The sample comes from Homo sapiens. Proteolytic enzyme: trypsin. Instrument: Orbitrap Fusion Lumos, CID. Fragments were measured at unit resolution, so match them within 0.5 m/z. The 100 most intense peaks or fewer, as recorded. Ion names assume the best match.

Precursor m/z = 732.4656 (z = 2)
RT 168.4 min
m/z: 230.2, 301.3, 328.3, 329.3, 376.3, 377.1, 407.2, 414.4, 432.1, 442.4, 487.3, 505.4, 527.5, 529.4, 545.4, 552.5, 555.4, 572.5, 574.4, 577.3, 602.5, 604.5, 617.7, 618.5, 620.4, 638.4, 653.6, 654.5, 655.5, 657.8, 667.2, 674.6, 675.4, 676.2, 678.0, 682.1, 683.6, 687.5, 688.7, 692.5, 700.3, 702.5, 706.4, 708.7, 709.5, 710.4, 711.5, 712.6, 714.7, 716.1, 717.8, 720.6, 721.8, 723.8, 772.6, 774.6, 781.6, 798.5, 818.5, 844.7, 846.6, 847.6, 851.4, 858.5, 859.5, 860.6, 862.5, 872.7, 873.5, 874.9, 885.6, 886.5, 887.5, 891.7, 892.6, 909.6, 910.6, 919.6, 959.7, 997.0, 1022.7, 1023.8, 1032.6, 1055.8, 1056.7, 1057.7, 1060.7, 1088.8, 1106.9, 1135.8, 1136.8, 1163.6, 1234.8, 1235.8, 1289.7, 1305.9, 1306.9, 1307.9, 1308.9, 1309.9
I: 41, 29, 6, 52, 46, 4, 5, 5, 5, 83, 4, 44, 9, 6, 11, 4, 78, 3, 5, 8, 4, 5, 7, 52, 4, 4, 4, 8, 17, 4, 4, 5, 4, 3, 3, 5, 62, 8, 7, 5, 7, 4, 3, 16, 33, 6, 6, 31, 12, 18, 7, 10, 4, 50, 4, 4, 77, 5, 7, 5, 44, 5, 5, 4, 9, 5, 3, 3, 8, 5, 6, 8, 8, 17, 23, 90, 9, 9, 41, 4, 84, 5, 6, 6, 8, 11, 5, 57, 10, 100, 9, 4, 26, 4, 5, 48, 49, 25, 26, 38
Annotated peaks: 376.3 = y1 +K[TMT6plex], 505.4 = y2 +E, 618.5 = y3 +L, 781.6 = y4 +Y, 909.6 = y5 +Q, 1022.7 = y6 +I, 1135.8 = y7 +L, 329.3 = b1 +[TMT6plex]-V, 442.4 = b2 +L, 555.4 = b3 +I, 683.6 = b4 +Q, 846.6 = b5 +Y, 959.7 = b6 +L, 1088.8 = b7 +E, 487.3 = y2-H2O, 891.7 = y5-H2O, 892.6 = y5-NH3, 301.3 = a1, 414.4 = a2, 527.5 = a3, 1060.7 = a7, 723.8 = parent-H2O++, 377.1 = y1 iso1, 847.6 = b5 iso1, 910.6 = y5 iso1, 1023.8 = y6 iso1, 1136.8 = y7 iso1
Proposed sequence: [TMT6plex]-VLIQYLEK[TMT6plex] (prob. 99%)
Modified residues: a TMT 6/10/11-plex tag on the N-terminus and a TMT 6/10/11-plex tag on K8; Chemical formula: C64[13C]8H120N12[15N]2O17; Calculated monoisotopic mass: 1462.9165 Da; Mass error: +0.1 ppm; Backbone bonds with an ion: 7 of 7; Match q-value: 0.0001; Protein: Integrator complex subunit 6-like (INTS6L, Q5JSJ4); Measured neutral mass: 1462.917 Da; Residues whose order the peaks leave open: none